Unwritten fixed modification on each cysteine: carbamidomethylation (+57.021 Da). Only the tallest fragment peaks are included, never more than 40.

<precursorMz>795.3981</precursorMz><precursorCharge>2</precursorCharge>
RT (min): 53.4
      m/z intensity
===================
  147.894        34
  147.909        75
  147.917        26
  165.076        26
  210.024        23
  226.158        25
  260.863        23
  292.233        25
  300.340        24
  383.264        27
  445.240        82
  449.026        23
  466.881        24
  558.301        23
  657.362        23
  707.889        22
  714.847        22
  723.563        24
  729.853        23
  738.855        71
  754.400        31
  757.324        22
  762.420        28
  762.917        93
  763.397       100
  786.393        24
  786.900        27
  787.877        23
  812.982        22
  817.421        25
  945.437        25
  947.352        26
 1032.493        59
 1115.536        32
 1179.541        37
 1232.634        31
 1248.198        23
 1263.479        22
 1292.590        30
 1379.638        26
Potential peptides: {"LPSLM[+15.9949]GGSADLSPSNK": 0.90}
Molecular formula: C66H112N18O25S
Monoisotopic mass: 1588.7767 Da
From protein: Transketolase (tkt, A0A916KM60)
Species: Dehalococcoides mccartyi
Precursor neutral mass: 1588.782 Da
Order taken from the database: G6-D10, L11-S12, P13-K16
Interpreted peaks: y4 at 445.240; y11 at 1032.493; y12 at 1179.541; y13 at 1292.590; y14 at 1379.638; y15²⁺ at 738.855; b5 at 558.301; b10 at 945.437; y12-CH4SO at 1115.536; y15-H2O²⁺ at 729.853; parent-CH4SO²⁺ at 763.397; parent-H2O²⁺ at 786.393; parent-H2O²⁺ iso1 at 786.900

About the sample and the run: Sample from Dehalococcoides mccartyi CBDB1. Conditions of this sample: strain: CBDB1; material: cells; medium: carbonate-buffered synthetic medium with acetate, hydrogen and 1,2,3-trichlorobenzene. Proteins were digested with trypsin.